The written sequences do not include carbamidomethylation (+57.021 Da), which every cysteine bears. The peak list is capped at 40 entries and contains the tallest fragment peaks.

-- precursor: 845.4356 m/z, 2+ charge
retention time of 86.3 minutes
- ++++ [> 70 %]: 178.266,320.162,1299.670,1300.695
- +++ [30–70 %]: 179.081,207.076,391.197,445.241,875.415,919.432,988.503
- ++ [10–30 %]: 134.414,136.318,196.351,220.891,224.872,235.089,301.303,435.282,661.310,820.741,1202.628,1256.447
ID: (carb)-YLAPTILTDVDPNSK (prob. 0.85)
PTMs: carbamylation on the N-terminus
Molecular formula: C75H120N18O26
Calculated monoisotopic mass: 1688.8621 Da
Share of listed intensity explained: 51%
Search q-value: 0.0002
Stretches of unproven order: T5-I6, T8-D11, P12-K15
Peak labels: 179.08 is a1; 207.08 is b1; 320.16 is b2; 391.20 is b3; 445.24 is y4; 875.42 is y8; 988.50 is y9; 1202.63 is y11; 1299.67 is y12

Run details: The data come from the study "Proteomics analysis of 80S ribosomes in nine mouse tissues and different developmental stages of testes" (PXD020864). The sample under study is from Mus musculus. Sample details: material: kidney; time: adult; extract: 80S ribosome (monosome) proteins. Digestion: trypsin. Fragmentation: HCD; instrument: Orbitrap Fusion Lumos.